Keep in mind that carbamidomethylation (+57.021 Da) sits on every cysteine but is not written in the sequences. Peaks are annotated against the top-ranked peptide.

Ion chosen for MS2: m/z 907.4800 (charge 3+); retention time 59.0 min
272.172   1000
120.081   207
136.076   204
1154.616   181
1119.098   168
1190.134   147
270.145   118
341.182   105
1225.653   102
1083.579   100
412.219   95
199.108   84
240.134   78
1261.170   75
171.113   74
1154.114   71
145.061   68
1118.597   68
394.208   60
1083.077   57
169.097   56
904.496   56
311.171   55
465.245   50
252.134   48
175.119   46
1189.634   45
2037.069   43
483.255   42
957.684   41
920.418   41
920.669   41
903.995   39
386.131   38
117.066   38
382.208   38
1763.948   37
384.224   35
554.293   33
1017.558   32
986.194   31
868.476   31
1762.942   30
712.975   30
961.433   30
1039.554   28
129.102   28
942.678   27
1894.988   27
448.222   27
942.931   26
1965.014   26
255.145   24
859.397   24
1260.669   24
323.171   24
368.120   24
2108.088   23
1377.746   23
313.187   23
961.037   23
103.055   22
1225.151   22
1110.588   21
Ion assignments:
- y1 +R, 175.12
- y2 +P, 272.17
- y10, 1039.55
- y11 +A, 1110.59
- b2 +TP, 199.11
- b3 +A, 270.15
- b4 +A, 341.18
- b5 +A, 412.22
- b6 +A, 483.26
- b7 +A, 554.29
- y2-NH3, 255.15
- b3-H2O, 252.13
- b4-H2O, 323.17
- b5-H2O, 394.21
- b6-H2O, 465.25
- a2, 171.11
- a4, 313.19
- a5, 384.22
- int. PA, 169.10
- int. PAA, 240.13
- int. PAAA, 311.17
- int. PAAAA, 382.21
Possible peptides: {"TPAAAAAM(+15.99)NLASPRTAVAPSAVNLADPR": 0.90}
Modified residues: oxidation on M8; Elemental formula: C115H194N36O38S; Theoretical neutral mass: 2719.4075 Da; Intensity explained: 47%; Backbone bonds with an ion: 10 of 27; Source protein: Serine/arginine repetitive matrix protein 2 (SRRM2, Q9UQ35); Organism: Homo sapiens

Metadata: This sample is of Homo sapiens origin. Conditions of this sample: strain: HEK293; material: cells; fraction: 07. Proteins were subjected to digestion with trypsin. Fragmentation = HCD.